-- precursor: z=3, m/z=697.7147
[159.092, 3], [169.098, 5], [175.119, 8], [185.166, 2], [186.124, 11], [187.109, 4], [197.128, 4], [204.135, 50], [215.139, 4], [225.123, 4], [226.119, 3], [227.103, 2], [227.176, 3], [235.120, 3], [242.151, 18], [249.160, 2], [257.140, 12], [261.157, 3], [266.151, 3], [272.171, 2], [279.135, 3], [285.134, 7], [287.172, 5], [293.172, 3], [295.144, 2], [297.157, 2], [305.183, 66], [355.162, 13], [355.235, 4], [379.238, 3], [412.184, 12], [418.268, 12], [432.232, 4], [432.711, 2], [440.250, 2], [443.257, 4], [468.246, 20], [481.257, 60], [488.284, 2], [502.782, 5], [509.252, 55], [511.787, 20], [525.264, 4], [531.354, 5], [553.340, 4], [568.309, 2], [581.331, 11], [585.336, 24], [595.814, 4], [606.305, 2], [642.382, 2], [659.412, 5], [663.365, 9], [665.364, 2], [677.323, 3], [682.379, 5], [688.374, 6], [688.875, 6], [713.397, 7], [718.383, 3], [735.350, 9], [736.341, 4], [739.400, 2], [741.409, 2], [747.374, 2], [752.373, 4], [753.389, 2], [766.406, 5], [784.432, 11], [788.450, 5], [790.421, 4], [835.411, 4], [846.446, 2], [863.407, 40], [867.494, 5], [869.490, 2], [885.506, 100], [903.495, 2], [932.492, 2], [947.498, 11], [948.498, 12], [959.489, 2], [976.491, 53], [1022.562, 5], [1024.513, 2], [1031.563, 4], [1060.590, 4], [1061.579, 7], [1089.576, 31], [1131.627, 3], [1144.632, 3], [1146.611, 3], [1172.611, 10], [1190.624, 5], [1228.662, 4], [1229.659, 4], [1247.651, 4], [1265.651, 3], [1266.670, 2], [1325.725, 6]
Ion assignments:
175.119 y1 +R
488.284 y4 +ALE
585.336 y5 +P
293.172 y5++
713.397 y6 +Q
784.432 y7 +A
947.498 y8 +Y
1060.590 y9 +L
1131.627 y10 +A
1228.662 y11 +P
1325.725 y12 +P
663.365 y12++
242.151 b2 +LQ
355.235 b3 +L
766.406 b8
1031.563 b11 +PPA
1144.632 b12 +L
568.309 y5-NH3
225.123 b2-NH3
846.446 b9-NH3
948.498 y8 M+1
1229.659 y11 M+1
Peptide: LQLPAGADPPALYAQPALER
Conf.: 90%
PTMs: none; Chemical formula: C95H151N25O28; Calculated mass: 2090.1160 Da; Error: +3.0 ppm; Share of listed intensity explained: 16%; Cleavages seen: 12 of 19; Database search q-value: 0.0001; Measured neutral mass: 2090.122 Da

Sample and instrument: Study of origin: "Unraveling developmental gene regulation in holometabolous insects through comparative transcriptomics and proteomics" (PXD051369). Material from Bombyx mori was analysed. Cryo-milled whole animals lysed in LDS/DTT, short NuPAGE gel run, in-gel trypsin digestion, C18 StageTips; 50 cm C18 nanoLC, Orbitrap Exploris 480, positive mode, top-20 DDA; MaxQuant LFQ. The sample: material: whole animal; time: pupa, day 3 post-pupation; stage: pupa. Peptides were produced with trypsin as the protease. The spectra come from Orbitrap Exploris 480, and fragmentation was by HCD.